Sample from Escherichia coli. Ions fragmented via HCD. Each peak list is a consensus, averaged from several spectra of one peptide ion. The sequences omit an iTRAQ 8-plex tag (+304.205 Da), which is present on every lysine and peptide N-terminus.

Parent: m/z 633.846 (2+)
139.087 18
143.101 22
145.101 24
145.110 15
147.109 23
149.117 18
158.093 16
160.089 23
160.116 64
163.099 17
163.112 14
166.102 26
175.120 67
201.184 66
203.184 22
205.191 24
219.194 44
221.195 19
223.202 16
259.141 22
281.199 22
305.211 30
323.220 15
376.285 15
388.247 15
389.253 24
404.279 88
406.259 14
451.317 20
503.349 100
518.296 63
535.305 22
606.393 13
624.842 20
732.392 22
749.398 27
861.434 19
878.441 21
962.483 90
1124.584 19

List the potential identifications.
{"TEVDELTR": "99%"}

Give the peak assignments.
{"175.120": "y1", "518.296": "y4", "305.211": "cleaved tag", "749.398": "b4", "389.253": "y3", "535.305": "b2", "732.392": "y6", "259.141": "y2-NH3", "878.441": "b5", "624.842": "precursor-H2O++", "861.434": "y7", "158.093": "y1-NH3", "406.259": "b1"}

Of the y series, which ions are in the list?
y1, y3, y4, y6 and y7.

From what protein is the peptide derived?
Uncharacterized protein YbeL (ybeL, P0AAT9), residues 46 to 53.